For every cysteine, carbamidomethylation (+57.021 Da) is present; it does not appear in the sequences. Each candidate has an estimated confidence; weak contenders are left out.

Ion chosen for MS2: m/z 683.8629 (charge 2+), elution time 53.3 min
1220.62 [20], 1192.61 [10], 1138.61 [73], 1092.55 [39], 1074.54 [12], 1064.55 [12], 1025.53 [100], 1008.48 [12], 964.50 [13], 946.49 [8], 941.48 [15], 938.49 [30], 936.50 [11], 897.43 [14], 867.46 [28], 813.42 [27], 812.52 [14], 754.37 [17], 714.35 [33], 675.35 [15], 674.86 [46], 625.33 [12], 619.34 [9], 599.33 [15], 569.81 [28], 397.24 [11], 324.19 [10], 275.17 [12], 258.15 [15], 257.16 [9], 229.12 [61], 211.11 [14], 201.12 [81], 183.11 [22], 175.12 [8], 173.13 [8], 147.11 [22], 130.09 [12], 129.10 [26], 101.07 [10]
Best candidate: EVLSALESIQQK with a sodium ion in place of a proton (+21.982 Da); the site is not settled
Probability: 90%
Species: Sordaria macrospora | Precursor neutral mass: 1365.711 Da
Assigned peaks:
y1-H2O: 129.10
y1-NH3: 130.09
y1: 147.11
a2: 201.12
b2-H2O: 211.11
b2: 229.12
y2-H2O: 257.16
y2-NH3: 258.15
y2: 275.17
b3-H2O: 324.19
y10²⁺: 569.81
y11²⁺: 619.34
prec-H2O²⁺: 674.86
prec-NH3²⁺: 675.35
y6: 754.37
y7: 867.46
a9: 936.50
y8: 938.49
b9-H2O: 946.49
b9: 964.50
y9-NH3: 1008.48
y9: 1025.53
b10-H2O: 1074.54
b10: 1092.55
y10: 1138.61
a11: 1192.61
b11: 1220.62

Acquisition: Taxon: Sordaria macrospora. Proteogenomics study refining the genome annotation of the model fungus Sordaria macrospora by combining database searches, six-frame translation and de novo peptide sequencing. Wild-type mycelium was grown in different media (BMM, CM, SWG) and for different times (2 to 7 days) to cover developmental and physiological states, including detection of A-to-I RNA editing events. Sample details: strain: R19027 (wild type); genotype: wild type; genome: PRJNA391581; material: mycelium; time: 7 days; medium: BMM liquid medium; method: trypsin digestion, pH 8. Digestion enzyme: trypsin.